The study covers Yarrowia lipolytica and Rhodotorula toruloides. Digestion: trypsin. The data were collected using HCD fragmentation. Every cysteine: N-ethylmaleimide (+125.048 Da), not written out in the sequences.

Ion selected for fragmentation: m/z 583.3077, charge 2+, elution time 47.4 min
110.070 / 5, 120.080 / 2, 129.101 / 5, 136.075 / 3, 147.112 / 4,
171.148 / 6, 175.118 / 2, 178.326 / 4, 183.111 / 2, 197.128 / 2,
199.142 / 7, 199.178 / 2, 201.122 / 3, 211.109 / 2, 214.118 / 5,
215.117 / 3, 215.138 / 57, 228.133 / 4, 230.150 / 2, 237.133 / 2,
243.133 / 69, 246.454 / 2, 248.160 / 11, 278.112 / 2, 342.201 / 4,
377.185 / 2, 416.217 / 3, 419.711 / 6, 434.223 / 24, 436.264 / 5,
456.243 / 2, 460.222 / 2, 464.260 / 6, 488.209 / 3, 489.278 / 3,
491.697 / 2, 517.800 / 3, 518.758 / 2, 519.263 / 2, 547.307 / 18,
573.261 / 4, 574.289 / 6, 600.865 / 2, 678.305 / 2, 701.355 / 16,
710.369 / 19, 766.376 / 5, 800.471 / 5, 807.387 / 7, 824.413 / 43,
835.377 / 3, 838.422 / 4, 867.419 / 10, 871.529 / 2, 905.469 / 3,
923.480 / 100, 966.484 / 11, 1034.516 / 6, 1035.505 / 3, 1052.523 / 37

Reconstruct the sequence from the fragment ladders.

For precursor m/z 583.3077 and charge 2+: neutral mass 1164.601 Da.

The y ladder begins at 19.018 (water plus a proton) and is read from the C-terminus:
y1 147.112: +128.094 = K
y2 248.160: +101.048 = T
y? 434.223: +186.063 = a gap that could be W, or A + D, or E + G
y? 547.307: +113.084 = L/I
y? 710.369: +163.062 = Y
y? 824.413: +114.044 = N
y? 923.480: +99.067 = V
y? 1052.523: +129.043 = E
From the final y ion to the whole peptide (MH+): 113.09 = L/I

b series from the N-terminal end, starting value H+ (1.007):
b2 243.133: +242.126 = a gap that could be E + L/I, or K + N
b3 342.201: +99.068 = V
b4 456.243: +114.042 = N

So far the sequence reads LEVNYL<gap 186.063>TK, with masses in place of the unread parts. Each L may be isoleucine.

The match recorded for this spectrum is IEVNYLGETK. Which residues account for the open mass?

Gap 186.063 -> GE (186.064)
Whole peptide: calculated 1164.603 Da, measured 1164.601.

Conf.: very high, 99%
Labelled peaks:
129.101 y1-H2O
136.075 imm Y
147.112 y1
214.118 internal VN
215.138 a2
230.150 y2-H2O
243.133 b2
248.160 y2
278.112 internal NY
342.201 b3
416.217 y4-H2O
434.223 y4
456.243 b4
547.307 y5
710.369 y6
807.387 y7-NH3
824.413 y7
905.469 y8-H2O
923.480 y8
1034.516 y9-H2O
1035.505 y9-NH3
1052.523 y9